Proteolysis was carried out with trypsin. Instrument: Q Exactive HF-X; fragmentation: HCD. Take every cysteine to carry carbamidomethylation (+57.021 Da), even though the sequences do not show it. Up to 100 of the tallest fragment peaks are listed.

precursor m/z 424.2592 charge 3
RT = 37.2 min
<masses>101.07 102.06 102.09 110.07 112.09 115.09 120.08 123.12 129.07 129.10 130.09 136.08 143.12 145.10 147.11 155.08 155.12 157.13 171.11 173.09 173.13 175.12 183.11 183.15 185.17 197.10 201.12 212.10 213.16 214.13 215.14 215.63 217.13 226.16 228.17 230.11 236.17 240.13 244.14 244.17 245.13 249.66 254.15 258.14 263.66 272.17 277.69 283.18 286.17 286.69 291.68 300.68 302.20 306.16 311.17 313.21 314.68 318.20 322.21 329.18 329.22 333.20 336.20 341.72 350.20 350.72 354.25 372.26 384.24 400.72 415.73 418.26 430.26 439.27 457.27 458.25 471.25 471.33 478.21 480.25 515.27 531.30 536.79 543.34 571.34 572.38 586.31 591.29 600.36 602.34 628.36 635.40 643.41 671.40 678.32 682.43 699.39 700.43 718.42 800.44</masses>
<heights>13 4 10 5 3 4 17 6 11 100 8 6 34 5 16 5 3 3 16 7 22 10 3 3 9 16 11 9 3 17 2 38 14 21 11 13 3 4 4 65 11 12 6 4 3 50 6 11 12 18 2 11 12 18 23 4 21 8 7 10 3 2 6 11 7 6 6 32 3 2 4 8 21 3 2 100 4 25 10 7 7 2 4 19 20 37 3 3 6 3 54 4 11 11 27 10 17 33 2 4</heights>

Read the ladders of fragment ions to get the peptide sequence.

The precursor is at m/z 424.2592, its charge is 3+, and its neutral mass is 1269.756 Da.

From the C-terminus, the y series, with water plus one proton (19.018) as its origin:
y1 147.11: +128.09 = K
y2 244.17: +97.06 = P
y3 372.26: +128.09 = K
y4 471.33: +99.07 = V
y5 572.38: +101.05 = T
y6 643.41: +71.03 = A
y7 700.43: +57.02 = G
Remaining mass between the last y ion and MH+: 570.33 = an unassigned stretch

In the b series, reading runs from the N-terminus and begins at a proton (1.007):
b2 214.13: +213.12 = a gap that may be G + R, or N + V (this step gives no order)
b4 458.25: +244.12 = a gap that may be F + P, or L/I + M (this step gives no order)
b5 571.34: +113.09 = L/I
b6 628.36: +57.02 = G
b7 699.39: +71.03 = A
b8 800.44: +101.05 = T

These steps get as far as (213.12 Da)(244.12 Da)LGATVKPK, leaving the gaps open. L = Leu or Ile.

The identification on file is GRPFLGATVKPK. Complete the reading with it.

GR weighs 213.123, for the gap of 213.12.
PF weighs 244.121, for the gap of 244.12.
Its calculated mass is 1269.756 Da, and the precursor gives 1269.756.

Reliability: 99%
Labelled peaks:
mz,ion
101.07,GA-CO internal
112.09,immonium R-NH3
120.08,immonium F
129.07,GA internal
129.10,y1-H2O
130.09,y1-NH3
143.12,LG-CO internal
145.10,AT-CO internal
147.11,y1
155.08,AT-H2O internal
171.11,LG internal
173.09,AT internal
173.13,TV-CO internal
183.11,TV-H2O internal
197.10,b2-NH3
201.12,TV internal
212.10,GAT-H2O internal
214.13,b2
217.13,PF-CO internal
226.16,y2-H2O
228.17,VK internal
230.11,GAT internal
236.17,y4++
244.17,y2
245.13,PF internal
277.69,y5-H2O++
286.17,b5++
286.69,y5++
313.21,y6-H2O++
314.68,b6++
322.21,y6++
329.18,GATV internal
329.22,TVK internal
341.72,y7-H2O++
350.20,b7++
350.72,y7++
354.25,y3-H2O
372.26,y3
400.72,b8++
418.26,precursor-H2O+++
430.26,a4
458.25,b4
471.33,y4
543.34,a5
571.34,b5
572.38,y5
600.36,a6
628.36,b6
643.41,y6
671.40,a7
682.43,y7-H2O
699.39,b7
700.43,y7
800.44,b8